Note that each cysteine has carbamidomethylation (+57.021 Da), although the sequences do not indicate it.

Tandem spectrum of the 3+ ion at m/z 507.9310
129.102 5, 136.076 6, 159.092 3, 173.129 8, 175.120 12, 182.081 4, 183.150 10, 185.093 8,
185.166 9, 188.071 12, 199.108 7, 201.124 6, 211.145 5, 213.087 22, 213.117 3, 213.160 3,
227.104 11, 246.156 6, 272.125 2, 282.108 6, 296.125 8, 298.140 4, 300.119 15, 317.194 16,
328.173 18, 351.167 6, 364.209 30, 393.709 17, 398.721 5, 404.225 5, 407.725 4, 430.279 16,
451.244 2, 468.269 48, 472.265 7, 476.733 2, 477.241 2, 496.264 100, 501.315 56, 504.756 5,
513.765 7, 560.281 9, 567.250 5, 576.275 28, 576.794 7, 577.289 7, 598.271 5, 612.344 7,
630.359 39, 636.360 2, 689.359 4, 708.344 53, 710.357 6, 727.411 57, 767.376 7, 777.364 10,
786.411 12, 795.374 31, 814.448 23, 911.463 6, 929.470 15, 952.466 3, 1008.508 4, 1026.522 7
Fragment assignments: 175.120 = y1 +R; 246.156 = y2 +A; 317.194 = y3 +A; 430.279 = y4 +I; 501.315 = y5 +A; 630.359 = y6 +E; 727.411 = y7 +P; 364.209 = y7(2+); 814.448 = y8 +S; 407.725 = y8(2+); 929.470 = y9 +D; 1026.522 = y10 +P; 513.765 = y10(2+); 328.173 = b4; 213.117 = b5(2+) +P; 496.264 = b6 +A; 708.344 = b8 +PD; 795.374 = b9 +S; 612.344 = y6-18; 398.721 = y8-18(2+); 911.463 = y9-18; 1008.508 = y10-18; 504.756 = y10-18(2+); 777.364 = b9-18; 468.269 = a6; 767.376 = a9; 185.093 = int SP; 199.108 = int PE-28; 213.087 = int PD; 227.104 = int PE; 282.108 = int PDS-18; 298.140 = int PEA; 300.119 = int PDS
Top candidate: RGGGPAPDSPEAIAAR - 99%
PTMs: none; Molecular formula: C63H104N22O22; Monoisotopic mass: 1520.7696 Da; Intensity explained: 76%; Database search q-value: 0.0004; Neutral mass: 1520.771 Da; Order taken from the database: R1-G4

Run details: The digest was prepared with trypsin. Peptides were fragmented with HCD and the spectra were recorded on Q Exactive.